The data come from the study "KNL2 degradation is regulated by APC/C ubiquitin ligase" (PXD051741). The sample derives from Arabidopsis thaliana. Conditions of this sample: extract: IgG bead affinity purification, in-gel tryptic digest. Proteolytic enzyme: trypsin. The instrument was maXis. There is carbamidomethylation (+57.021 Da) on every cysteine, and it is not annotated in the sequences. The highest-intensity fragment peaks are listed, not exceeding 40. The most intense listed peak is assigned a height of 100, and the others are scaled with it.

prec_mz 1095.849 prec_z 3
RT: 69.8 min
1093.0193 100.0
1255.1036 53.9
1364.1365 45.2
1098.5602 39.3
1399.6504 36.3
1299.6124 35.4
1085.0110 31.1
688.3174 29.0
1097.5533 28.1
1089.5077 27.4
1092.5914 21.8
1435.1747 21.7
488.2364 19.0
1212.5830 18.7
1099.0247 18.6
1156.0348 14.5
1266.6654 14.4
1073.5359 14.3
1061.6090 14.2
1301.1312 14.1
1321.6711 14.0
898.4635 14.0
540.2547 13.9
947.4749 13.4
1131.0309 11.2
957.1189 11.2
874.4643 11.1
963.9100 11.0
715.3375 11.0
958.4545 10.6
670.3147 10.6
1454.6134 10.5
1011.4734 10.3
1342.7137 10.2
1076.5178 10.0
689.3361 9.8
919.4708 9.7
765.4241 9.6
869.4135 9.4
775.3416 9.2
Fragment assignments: y7+ at 874.4643, y19++ at 1156.0348, y20++ at 1212.5830, y22++ at 1299.6124, y23++ at 1364.1365, y24++ at 1399.6504, y25++ at 1435.1747, b5+ at 488.2364, b7+ at 688.3174, b8+ at 775.3416, b7-H2O+ at 670.3147
Likeliest peptide: SDLTAAESSLCEETLDYENVLAEIEAEKR (0.90)
Mods: only the fixed ones; Chemical formula: C137H221N35O56S; Calculated mass: 3284.5242 Da; Neutral mass: 3284.525 Da